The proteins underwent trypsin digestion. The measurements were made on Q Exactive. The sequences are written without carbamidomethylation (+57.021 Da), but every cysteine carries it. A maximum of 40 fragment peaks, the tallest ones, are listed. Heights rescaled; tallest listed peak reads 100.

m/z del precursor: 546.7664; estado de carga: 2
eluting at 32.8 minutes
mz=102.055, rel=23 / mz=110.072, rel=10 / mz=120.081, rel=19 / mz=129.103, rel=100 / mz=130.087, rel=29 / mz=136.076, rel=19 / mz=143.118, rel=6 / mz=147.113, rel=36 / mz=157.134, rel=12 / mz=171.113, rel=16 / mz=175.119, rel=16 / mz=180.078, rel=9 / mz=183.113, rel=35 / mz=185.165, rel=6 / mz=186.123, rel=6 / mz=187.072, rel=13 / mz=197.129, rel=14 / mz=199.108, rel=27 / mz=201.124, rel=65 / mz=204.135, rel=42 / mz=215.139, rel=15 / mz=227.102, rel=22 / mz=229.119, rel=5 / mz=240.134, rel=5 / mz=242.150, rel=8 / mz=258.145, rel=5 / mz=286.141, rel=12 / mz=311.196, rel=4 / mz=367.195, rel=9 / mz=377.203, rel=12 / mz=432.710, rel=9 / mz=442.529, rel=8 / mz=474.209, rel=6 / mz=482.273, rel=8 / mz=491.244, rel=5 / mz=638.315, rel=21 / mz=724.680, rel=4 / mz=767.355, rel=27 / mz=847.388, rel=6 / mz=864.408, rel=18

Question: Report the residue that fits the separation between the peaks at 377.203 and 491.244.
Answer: The gap amounts to 114.041; the matching residue is asparagine (N) at residue mass 114.043.

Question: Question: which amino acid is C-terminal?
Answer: K (lysine).

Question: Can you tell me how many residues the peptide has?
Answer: 9 residues in total.

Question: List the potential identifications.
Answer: EVPEFNTEK [almost certain, 99%]

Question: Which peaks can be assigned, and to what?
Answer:
102.06 → a1
120.08 → imm(F)
129.10 → y1-H2O
130.09 → y1-NH3
147.11 → y1
201.12 → a2
229.12 → b2
258.15 → y2-H2O
377.20 → y3
432.71 → y7²⁺
491.24 → y4
638.32 → y5
767.36 → y6
847.39 → y7-NH3
864.41 → y7

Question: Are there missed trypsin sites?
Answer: It has none.

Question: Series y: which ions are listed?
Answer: y1, y3, y4, y5, y6 and y7.

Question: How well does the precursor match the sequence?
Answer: The computed m/z is 546.7640; the error is therefore +4.3 ppm.

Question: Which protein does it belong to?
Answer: Trigger factor (tig, A0AAE6M8H5, Treponema phagedenis), residues 106 to 114.